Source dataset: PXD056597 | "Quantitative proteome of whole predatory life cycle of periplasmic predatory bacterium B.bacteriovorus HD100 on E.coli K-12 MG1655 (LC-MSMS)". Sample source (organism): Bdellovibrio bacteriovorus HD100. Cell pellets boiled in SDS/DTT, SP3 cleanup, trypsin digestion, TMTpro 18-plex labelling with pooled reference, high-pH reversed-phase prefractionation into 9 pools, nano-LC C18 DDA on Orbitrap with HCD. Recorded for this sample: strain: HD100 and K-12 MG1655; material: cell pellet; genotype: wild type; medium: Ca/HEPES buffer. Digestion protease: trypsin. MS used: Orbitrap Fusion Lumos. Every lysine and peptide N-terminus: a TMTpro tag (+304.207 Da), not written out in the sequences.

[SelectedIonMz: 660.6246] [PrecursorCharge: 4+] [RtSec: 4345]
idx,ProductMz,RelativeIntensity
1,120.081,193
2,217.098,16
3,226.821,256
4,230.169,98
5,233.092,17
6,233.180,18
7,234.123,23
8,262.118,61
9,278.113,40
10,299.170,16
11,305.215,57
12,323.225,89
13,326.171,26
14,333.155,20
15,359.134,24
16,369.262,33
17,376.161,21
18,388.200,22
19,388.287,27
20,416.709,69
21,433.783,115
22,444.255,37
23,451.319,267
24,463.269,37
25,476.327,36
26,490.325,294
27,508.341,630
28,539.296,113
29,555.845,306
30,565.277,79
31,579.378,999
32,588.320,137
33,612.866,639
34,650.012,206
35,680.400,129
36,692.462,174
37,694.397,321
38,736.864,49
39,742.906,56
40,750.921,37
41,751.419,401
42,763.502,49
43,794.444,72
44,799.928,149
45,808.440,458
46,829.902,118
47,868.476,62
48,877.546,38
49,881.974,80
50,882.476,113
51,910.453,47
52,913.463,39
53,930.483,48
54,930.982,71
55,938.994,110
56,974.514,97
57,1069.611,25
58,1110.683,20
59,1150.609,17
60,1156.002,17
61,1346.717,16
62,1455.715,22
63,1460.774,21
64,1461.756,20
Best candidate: KELMNYNNFNAIAGK, probability 99%
PTMs: only the fixed ones
Theoretical neutral mass: 2638.4723 Da
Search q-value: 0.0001
Source protein: Uncharacterized protein (Bd2058, Q6MLF3)
Protein's organism: Bdellovibrio bacteriovorus
Identified fragments: 120.081 is imm(F) | 234.123 is int NF-CO | 262.118 is int NF | 278.113 is int NY | 299.170 is int NAI | 305.215 is cleaved tag | 333.155 is int FNA | 369.262 is b1++ | 376.161 is int NNF | 433.783 is b2++ | 451.319 is y1+ | 490.325 is b3++ | 508.341 is y2+ | 555.845 is b4++ | 579.378 is y3+ | 612.866 is b5++ | 692.462 is y4+ | 694.397 is b6++ | 742.906 is b7-NH3++ | 751.419 is b7++ | 763.502 is y5+ | 799.928 is b8-NH3++ | 808.440 is b8++ | 877.546 is y6+ | 881.974 is b9++ | 882.476 is b9++ 13C | 930.483 is b10-NH3++ | 930.982 is b10-NH3++ 13C | 938.994 is b10++ | 974.514 is b11++ | 1110.683 is b4+